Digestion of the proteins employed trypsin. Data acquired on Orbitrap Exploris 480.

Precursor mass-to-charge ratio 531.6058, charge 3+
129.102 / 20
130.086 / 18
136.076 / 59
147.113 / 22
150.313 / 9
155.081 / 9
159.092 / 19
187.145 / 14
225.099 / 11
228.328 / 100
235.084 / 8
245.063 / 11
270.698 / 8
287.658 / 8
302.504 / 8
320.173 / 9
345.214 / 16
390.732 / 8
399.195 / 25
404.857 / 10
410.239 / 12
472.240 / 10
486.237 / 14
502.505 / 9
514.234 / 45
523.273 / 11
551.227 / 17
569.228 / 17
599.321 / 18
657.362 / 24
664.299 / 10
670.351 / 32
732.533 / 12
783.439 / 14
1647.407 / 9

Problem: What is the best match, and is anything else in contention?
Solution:
* NHETSLQLALSHDK - 99%

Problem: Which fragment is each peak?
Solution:
- y1-H2O, 129.102
- y1-NH3, 130.086
- y1, 147.113
- b2-NH3, 235.084
- y3, 399.195
- y4, 486.237
- b5-H2O, 551.227
- b5, 569.228
- y5, 599.321
- b6-H2O, 664.299
- y6, 670.351
- y7, 783.439

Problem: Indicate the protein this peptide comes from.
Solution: TPR repeat-containing protein NMB0313 (NCTC10529_01634, A0AAX2J5V7), residues 525 to 538.

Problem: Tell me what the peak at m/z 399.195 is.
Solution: m/z 399.195, ion y3, the last 3 residues (HDK), charge 1+.